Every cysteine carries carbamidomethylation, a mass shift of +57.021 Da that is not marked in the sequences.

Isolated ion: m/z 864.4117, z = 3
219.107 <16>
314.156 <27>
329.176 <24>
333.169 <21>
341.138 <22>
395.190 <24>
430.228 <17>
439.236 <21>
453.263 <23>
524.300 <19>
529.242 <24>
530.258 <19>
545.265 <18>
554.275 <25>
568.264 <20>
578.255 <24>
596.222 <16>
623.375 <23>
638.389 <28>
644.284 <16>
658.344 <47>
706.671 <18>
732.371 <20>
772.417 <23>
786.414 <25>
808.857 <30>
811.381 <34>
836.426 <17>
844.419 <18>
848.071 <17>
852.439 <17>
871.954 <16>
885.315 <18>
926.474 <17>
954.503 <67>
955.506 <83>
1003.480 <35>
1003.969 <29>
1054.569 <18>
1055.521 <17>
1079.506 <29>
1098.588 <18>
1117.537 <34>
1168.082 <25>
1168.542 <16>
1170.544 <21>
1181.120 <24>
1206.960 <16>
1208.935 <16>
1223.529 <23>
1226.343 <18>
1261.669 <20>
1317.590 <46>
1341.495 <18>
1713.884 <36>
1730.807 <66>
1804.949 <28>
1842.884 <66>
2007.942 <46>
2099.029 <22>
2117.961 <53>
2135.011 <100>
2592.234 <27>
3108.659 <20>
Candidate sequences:
* EQTVQYILTMVDDMLQENHQR (0.90)
Modifications: none
Molecular formula: C109H175N31O38S2
Monoisotopic mass: 2590.2156 Da
Intensity explained: 15%
Organism: Mus musculus
Neutral mass: 2590.213 Da
Residues the ladder does not order: E1-Q5, T9-D12, M14-L15, Q16-E17, N18-R21
Ions assigned: y15 = 1842.884, y16^2+ = 1003.480, y6 = 811.381, y13^2+ = 808.857, y4 = 554.275, y9 = 1170.544, b5-18 = 568.264, b7-18 = 844.419, y8 = 1055.521

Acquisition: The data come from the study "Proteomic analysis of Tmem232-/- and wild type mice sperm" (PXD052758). The specimen is from Mus musculus. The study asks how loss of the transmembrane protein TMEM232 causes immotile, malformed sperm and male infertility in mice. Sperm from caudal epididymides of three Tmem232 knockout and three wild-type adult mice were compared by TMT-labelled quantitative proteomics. Experimental condition: material: sperm from caudal epididymis; time: 8 weeks old; multiplexed genotypes: Tmem232 knockout and wild type. The protein sample was treated with trypsin for digestion. These spectra were measured on timsTOF Pro. Fragments with a clear isotope pattern were recalculated as singly charged ions.